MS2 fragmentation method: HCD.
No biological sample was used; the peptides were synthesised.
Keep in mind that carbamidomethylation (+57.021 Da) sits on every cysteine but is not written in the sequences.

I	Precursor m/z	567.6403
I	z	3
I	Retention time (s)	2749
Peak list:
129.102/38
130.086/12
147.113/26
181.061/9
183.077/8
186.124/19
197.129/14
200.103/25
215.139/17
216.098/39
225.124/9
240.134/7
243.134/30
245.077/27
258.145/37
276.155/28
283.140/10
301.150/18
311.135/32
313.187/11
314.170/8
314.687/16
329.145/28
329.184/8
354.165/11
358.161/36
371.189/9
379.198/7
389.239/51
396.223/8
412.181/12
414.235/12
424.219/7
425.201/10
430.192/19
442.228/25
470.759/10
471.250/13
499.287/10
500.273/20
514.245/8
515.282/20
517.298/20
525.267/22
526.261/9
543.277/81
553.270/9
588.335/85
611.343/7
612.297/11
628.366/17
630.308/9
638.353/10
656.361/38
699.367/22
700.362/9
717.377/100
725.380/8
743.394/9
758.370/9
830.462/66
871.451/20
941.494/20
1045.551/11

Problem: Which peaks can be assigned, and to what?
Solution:
717.377 y6
588.335 y5
543.277 b5
830.462 y7
389.239 y3
216.098 int(SQ)
129.102 y1-H2O
656.361 b6
258.145 y2-H2O
358.161 int(DEL)
311.135 int(EAQ-H2O)
243.134 int(EL)
329.145 int(EAQ)
276.155 y2
245.077 int(DE)
147.113 y1
200.103 int(AQ)
442.228 int(QLEA)
525.267 b5-H2O
699.367 y6-H2O
871.451 b8
515.282 a5
941.494 y8-NH3
517.298 y4
500.273 y4-NH3
430.192 b4
186.124 b2
301.150 b3
628.366 a6
215.139 int(EL-CO)
471.250 y8-NH3++
412.181 b4-H2O
130.086 y1-NH3
1045.551 y9
313.187 int(AQL)
470.759 y8-H2O++
638.353 b6-H2O
283.140 b3-H2O
499.287 y4-H2O
743.394 b7
225.124 int(EL-H2O)
371.189 int(QLE)
329.184 int(ISQ)
314.170 int(LEA)
725.380 b7-H2O

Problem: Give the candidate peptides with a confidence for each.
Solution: GKDELISQLEAQLEK
Estimated confidence: 0.99